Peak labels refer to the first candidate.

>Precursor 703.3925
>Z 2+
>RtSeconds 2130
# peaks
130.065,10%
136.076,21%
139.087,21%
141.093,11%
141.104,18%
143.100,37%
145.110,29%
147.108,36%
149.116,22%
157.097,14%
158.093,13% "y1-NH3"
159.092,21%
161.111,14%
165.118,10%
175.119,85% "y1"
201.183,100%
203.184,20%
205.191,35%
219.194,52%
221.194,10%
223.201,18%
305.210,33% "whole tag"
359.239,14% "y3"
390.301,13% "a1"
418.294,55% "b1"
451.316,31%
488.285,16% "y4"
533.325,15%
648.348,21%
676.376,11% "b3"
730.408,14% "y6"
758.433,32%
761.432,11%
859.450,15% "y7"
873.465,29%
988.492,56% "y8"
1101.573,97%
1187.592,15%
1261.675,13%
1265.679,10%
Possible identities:
1) (+304.21)-IEELEEALR | 99%
Calculated mass: 1404.7767 Da | Intensity explained: 30% | Bonds covered: 6 of 8 | Protein: ELKS/RAB6-interacting/CAST family member 1a (A0A3Q1FU62) | Position in protein: 821-829 | Neutral mass: 1404.770 Da

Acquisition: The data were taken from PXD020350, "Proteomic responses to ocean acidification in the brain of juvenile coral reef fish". organism=Acanthochromis polyacanthus. Whole brain proteins from AllPrep flow-through, acetone precipitated, urea lysis, trypsin digestion, Sep-Pak desalting, iTRAQ 8-plex labelling of pooled samples, SCX fractionation into 15 fractions, nanoLC-MS/MS on Q Exactive HF, positive mode, top-10 HCD, three technical replicates. Conditions of this sample: material: whole brain; time: juvenile, 5 weeks old; extract: protein, tryptic peptides, SCX fractionated; mixed channels: control and elevated CO2 (short-term, long-term, inter-generational) for sensitive and tolerant parental phenotypes. The protein sample was treated with trypsin for digestion. Which instrument? Q Exactive HF.